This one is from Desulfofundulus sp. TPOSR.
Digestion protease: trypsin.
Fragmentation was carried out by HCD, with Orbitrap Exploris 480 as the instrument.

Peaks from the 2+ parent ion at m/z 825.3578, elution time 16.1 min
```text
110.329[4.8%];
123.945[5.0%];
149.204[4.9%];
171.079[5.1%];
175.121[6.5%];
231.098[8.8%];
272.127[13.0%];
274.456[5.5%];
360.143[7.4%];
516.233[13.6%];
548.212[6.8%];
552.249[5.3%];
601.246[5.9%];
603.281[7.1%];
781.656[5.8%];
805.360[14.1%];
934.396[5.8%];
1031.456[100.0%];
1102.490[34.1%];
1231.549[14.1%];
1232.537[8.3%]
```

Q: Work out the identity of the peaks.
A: 175.121 is y1 +R | 603.281 is y5 | 805.360 is y6 +W(+15.99) | 934.396 is y7 +E | 1031.456 is y8 +P | 516.233 is y8++ | 1102.490 is y9 +A | 1231.549 is y10 +E | 548.212 is b5 | 171.079 is b2-H2O | 272.127 is b3-H2O | 601.246 is b6-H2O | 231.098 is int(TE) | 360.143 is int(TEE)

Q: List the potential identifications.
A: STTEEAPEW(+15.99)GNQER
Chance of being right: 90%

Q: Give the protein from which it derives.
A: CO-methylating acetyl-CoA synthase corrinoid iron-sulfur protein small subunit /acetyl-CoA decarbonylase/synthase delta subunit (SAMN02745219_00977, A0A1M6DMW6, Desulfofundulus thermosubterraneus), residues 258 to 271.